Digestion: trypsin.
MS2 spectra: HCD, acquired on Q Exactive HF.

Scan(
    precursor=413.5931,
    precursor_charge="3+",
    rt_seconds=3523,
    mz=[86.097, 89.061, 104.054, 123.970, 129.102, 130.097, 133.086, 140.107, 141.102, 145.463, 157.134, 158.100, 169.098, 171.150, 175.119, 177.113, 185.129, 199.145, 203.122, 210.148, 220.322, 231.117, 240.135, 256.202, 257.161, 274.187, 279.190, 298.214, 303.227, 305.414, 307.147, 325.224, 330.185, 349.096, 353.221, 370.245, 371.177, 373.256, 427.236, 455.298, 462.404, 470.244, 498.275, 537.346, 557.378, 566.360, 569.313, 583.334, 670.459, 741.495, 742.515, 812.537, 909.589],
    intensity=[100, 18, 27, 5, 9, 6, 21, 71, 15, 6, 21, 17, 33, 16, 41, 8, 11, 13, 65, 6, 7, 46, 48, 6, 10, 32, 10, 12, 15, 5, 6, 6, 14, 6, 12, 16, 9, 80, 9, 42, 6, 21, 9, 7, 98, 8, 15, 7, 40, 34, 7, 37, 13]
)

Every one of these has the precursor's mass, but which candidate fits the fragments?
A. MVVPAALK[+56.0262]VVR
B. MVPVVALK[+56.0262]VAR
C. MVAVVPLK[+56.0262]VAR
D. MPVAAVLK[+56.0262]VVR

Answer A: MVVPAALK[+56.0262]VVR. Matched b and y ions stand at 15 for A, 4 for B, 3 for C and 8 for D.

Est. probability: 0.90
Fragment ions: 86.097: L/I immonium; 557.378: y4; 373.256: y3; 203.122: a2; 240.135: internal-PAA; 231.117: b2; 455.298: y8²⁺; 175.119: y1; 670.459: y5; 812.537: y7; 741.495: y6; 169.098: internal-PA; 274.187: y2; 104.054: M immonium; 157.134: internal-AL-CO; 171.150: internal-VV-CO; 569.313: b6; 141.102: internal-PA-CO; 330.185: b3; 199.145: internal-VV; 909.589: y8; 353.221: internal-PAAL; 298.214: internal-LK[+56.0262]; 185.129: internal-AL; 279.190: y4²⁺; 257.161: y2-NH3; 498.275: b5; 427.236: b4